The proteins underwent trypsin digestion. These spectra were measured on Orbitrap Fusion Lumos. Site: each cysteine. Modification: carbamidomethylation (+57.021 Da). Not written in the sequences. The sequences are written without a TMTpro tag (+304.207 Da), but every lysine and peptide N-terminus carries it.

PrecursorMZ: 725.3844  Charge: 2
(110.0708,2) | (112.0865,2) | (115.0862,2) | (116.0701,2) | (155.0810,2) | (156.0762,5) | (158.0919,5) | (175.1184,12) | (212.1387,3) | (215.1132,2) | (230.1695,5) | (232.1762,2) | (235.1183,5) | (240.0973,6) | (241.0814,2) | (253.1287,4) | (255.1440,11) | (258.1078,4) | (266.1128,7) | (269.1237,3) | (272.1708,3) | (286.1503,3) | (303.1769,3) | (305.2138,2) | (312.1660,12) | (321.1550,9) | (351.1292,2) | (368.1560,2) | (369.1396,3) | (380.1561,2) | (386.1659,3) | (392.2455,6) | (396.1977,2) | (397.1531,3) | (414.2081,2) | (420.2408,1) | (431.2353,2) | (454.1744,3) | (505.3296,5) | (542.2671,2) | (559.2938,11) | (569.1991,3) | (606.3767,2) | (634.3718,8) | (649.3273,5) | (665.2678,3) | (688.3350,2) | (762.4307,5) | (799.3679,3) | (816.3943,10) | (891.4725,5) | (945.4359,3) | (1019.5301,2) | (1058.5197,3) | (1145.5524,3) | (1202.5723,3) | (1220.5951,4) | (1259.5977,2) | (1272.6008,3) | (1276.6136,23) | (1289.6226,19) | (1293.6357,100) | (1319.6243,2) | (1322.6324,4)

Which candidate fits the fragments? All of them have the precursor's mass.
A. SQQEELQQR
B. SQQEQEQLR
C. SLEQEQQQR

C
How many b and y ions does each candidate match? 6 for A, 3 for B and 14 for C.

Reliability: confident
Matched peaks: 112.0865 [immonium R-NH3], 158.0919 [y1-NH3], 175.1184 [y1], 286.1503 [y2-NH3], 303.1769 [y2], 305.2138 [cleaved tag], 368.1560 [int QEQ-H2O], 386.1659 [int QEQ], 392.2455 [b1], 414.2081 [y3-NH3], 431.2353 [y3], 505.3296 [b2], 542.2671 [y4-NH3], 559.2938 [y4], 606.3767 [a3], 634.3718 [b3], 688.3350 [y5], 762.4307 [b4], 799.3679 [y6-NH3], 816.3943 [y6], 891.4725 [b5], 945.4359 [y7], 1019.5301 [b6], 1058.5197 [y8]